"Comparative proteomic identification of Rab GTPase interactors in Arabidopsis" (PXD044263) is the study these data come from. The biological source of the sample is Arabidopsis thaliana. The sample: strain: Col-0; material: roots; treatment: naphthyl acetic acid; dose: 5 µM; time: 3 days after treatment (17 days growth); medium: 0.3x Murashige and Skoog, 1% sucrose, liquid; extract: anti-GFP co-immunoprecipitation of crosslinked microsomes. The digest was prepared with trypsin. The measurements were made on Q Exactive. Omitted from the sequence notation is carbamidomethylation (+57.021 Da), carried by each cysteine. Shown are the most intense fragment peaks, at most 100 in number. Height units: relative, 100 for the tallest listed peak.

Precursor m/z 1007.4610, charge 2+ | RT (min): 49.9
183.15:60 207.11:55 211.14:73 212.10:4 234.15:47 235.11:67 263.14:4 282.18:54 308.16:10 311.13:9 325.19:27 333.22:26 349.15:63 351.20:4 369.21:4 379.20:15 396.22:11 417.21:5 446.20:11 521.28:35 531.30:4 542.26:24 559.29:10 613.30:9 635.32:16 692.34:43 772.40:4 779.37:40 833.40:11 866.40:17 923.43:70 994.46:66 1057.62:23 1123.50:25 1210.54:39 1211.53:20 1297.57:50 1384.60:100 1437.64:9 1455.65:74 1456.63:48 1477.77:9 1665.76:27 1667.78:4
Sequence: YANPLASSSEAGSSGNGMVSK (99%)
Modified residues: none; Elemental formula: C82H132N24O33S; Precursor error: -1.7 ppm; Share of listed intensity explained: 88%; Bond coverage: 17 of 20; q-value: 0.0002; Residues the ladder does not order: Y1-A2, G17-M18, S20-K21
Ions assigned:
m/z 183.15: internal-PL-CO
m/z 207.11: a2
m/z 211.14: internal-PL
m/z 212.10: internal-NP
m/z 234.15: y2
m/z 235.11: b2
m/z 282.18: internal-PLA
m/z 325.19: internal-NPL
m/z 333.22: y3
m/z 349.15: b3
m/z 369.21: internal-PLAS
m/z 396.22: internal-ANPL
m/z 446.20: b4
m/z 521.28: y5
m/z 542.26: b5-NH3
m/z 559.29: b5
m/z 613.30: b6-NH3
m/z 635.32: y6
m/z 692.34: y7
m/z 779.37: y8
m/z 833.40: y18(2+)
m/z 866.40: y9
m/z 923.43: y10
m/z 994.46: y11
m/z 1123.50: y12
m/z 1210.54: y13
m/z 1297.57: y14
m/z 1384.60: y15
m/z 1437.64: y16-H2O
m/z 1455.65: y16
m/z 1665.76: y18